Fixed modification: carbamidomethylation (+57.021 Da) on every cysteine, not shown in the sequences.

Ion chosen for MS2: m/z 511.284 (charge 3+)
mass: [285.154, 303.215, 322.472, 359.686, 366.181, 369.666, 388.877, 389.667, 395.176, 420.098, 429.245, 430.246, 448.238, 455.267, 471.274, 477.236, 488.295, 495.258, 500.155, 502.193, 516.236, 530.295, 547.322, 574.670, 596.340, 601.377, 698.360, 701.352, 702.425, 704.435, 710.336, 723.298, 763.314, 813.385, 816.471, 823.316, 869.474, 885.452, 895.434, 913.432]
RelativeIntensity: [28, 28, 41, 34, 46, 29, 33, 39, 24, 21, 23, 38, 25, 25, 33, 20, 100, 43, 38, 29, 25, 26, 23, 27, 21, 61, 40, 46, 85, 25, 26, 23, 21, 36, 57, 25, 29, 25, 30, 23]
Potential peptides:
#1 KGSGVTWNTLQGKR | 99%
Mods: none
Calculated monoisotopic mass: 1530.8267 Da
Intensity explained: 33%
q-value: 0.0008
Order taken from the database: K1-V5, Q11-G12, K13-R14
Interpreted peaks: y2 at 303.22, b5 at 429.25, y4 at 488.30, b6 at 530.30, y5 at 601.38, b7-H2O at 698.36, y6 at 702.43, b8-NH3 at 813.39, y7 at 816.47

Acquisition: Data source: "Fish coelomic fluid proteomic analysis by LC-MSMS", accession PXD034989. Peptides were produced with trypsin as the protease. The peptides were measured on timsTOF Pro.